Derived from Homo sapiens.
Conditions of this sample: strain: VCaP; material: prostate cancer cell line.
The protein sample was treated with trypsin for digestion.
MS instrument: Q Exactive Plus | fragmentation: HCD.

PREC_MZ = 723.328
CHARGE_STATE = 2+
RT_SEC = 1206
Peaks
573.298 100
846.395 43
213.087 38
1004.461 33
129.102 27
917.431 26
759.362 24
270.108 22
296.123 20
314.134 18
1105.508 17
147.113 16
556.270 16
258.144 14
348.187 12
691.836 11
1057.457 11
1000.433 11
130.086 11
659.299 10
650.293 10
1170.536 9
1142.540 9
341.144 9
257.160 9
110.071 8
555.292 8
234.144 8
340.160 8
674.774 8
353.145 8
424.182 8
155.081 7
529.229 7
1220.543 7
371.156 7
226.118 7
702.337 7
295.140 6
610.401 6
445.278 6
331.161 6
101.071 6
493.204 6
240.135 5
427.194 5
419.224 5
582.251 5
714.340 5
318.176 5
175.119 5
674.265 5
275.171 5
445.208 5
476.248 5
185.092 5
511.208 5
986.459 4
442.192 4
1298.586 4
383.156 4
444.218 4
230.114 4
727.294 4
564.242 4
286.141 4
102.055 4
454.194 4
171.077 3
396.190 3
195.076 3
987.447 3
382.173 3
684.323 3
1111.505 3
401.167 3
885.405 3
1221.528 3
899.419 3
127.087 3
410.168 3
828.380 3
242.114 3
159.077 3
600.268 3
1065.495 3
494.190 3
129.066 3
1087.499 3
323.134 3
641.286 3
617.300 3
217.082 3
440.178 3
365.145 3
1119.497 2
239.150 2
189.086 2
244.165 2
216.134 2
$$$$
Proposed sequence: AGPDTSASGEPGANSK [near certain, 99%]
Mods: none
Calculated mass: 1444.6430 Da
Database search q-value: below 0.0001
Protein: Sphingomyelin phosphodiesterase 3 (SMPD3, Q9NY59)
Protein positions: 307-322
Protein's organism: Homo sapiens
Measured neutral mass: 1444.641 Da
Residues whose order the peaks leave open: A1-G2
Identified fragments:
101.071: a2
102.055: imm E
127.087: int(GP-CO)
129.066: b2
129.102: y1-H2O
130.086: y1-NH3
147.113: y1
155.081: int(GP)
159.077: int(SA)
171.077: int(TS-H2O)
185.092: int(PD-CO)
189.086: int(TS)
213.087: int(PD)
216.134: y2-H2O
217.082: int(DT)
226.118: b3
234.144: y2
270.108: int(GPD)
296.123: int(PDT-H2O)
314.134: int(PDT)
323.134: b4-H2O
331.161: y3-NH3
340.160: int(PGAN)
341.144: b4
348.187: y3
371.156: int(GPDT)
401.167: int(PDTS)
419.224: y4
424.182: b5-H2O
427.194: int(PGANS)
442.192: b5
476.248: y5
511.208: b6-H2O
529.229: b6
555.292: y6-H2O
556.270: y6-NH3
573.298: y6
582.251: b7-H2O
600.268: b7
650.293: y14-H2O++
659.299: y14++
684.323: y7-H2O
702.337: y7
759.362: y8
828.380: y9-H2O
846.395: y9
899.419: y10-H2O
917.431: y10
986.459: y11-H2O
987.447: y11-NH3
1004.461: y11
1087.499: y12-H2O
1105.508: y12
1220.543: y13